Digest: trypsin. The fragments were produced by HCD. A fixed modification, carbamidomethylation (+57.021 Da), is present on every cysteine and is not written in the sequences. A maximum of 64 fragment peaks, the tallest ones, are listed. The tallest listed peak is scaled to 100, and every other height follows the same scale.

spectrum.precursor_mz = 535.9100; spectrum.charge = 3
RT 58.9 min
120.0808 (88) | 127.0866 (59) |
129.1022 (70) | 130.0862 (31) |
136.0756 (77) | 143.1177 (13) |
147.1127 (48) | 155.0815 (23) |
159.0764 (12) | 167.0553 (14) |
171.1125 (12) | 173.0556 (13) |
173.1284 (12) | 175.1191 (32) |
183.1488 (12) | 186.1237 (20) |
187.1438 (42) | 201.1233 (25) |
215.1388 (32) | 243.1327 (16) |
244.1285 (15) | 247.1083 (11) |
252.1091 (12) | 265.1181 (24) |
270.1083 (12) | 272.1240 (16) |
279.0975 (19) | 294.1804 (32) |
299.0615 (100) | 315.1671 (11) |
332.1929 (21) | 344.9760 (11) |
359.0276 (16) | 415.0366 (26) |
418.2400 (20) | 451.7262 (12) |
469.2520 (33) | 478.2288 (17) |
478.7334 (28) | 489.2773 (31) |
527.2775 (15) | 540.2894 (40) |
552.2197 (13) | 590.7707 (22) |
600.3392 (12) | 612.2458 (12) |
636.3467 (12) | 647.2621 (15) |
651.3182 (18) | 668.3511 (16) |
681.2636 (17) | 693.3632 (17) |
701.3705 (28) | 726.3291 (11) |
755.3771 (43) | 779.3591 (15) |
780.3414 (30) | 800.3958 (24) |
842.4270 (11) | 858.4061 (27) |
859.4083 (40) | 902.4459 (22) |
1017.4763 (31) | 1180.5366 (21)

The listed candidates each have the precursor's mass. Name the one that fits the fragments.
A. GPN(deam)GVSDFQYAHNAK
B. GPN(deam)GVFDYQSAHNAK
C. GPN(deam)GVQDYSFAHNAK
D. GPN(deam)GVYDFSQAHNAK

Candidate D. Tally of matched b and y ions: 9 for A, 10 for B, 9 for C and 14 for D.

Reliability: 0.99
What each peak is: 147.1127 -> y_1; 332.1929 -> y_3; 469.2520 -> y_4; 540.2894 -> y_5; 668.3511 -> y_6; 755.3771 -> y_7; 902.4459 -> y_8; 451.7262 -> y_8²⁺; 1017.4763 -> y_9; 1180.5366 -> y_10; 590.7707 -> y_10²⁺; 726.3291 -> y_13²⁺; 155.0815 -> b_2; 270.1083 -> b_3; 129.1022 -> y_1-H2O; 130.0862 -> y_1-NH3; 201.1233 -> y_2-NH3; 315.1671 -> y_3-NH3; 651.3182 -> y_6-NH3; 127.0866 -> a_2; 173.0556 -> internal N(deam)G; 252.1091 -> internal HN; 272.1240 -> internal N(deam)GV; 279.0975 -> internal YD; 647.2621 -> internal PN(deam)GVYD; 120.0808 -> imm(F); 136.0756 -> imm(Y)
Further peaks fit a co-eluting peptide: EYSGFAGVSR [z=2] - 175.1191 -> y_1; 418.2400 -> y_4; 489.2773 -> y_5; 636.3467 -> y_6; 693.3632 -> y_7